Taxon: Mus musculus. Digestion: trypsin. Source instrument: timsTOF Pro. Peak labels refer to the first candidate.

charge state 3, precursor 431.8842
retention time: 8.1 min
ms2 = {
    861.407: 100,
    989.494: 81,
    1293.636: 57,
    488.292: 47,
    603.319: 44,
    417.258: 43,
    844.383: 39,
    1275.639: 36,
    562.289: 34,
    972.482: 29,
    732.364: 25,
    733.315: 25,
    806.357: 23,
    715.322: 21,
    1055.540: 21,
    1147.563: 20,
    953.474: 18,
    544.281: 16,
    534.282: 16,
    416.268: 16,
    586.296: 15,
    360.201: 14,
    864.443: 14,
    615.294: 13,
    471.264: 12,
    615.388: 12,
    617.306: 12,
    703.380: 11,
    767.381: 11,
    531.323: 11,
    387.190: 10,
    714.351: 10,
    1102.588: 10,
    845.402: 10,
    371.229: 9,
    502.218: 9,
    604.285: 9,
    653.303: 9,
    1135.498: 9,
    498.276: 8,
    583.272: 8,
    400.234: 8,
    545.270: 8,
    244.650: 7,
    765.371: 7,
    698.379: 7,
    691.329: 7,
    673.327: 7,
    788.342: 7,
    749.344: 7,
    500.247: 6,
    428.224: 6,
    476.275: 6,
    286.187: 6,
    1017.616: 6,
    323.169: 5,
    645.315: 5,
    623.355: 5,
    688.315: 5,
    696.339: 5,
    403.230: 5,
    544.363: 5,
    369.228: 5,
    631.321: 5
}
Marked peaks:
y3 +NRK: 417.258
y4 +A: 488.292
y4 2+: 244.650
y5 +D: 603.319
y6 +E: 732.364
y7 +E: 861.407
y8 +K: 989.494
y9 +L: 1102.588
b4: 562.289
b5 +E: 691.329
b6 +D: 806.357
y2-NH3: 286.187
y3-NH3: 400.234
y4-NH3: 471.264
y5-NH3: 586.296
y6-H2O: 714.351
y7-NH3: 844.383
y8-NH3: 972.482
b4-H2O: 544.281
b4-NH3: 545.270
b5-H2O: 673.327
b6-H2O: 788.342
precursor: 1293.636
internal-LKE: 371.229
internal-KEE: 387.190
internal-KEED: 502.218
Peptide matches:
#1 [+27.9949]-YLKEEDANRK: fairly high
Elemental formula: C55H88N16O20
Backbone bonds with an ion: 7 of 9
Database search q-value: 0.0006
Protein match: Cell adhesion molecule 2 (Cadm2, Q8BLQ9)
Location: 171-180
Taxon: Mus musculus
Precursor neutral mass: 1292.631 Da
Residues whose order the peaks leave open: N8-K10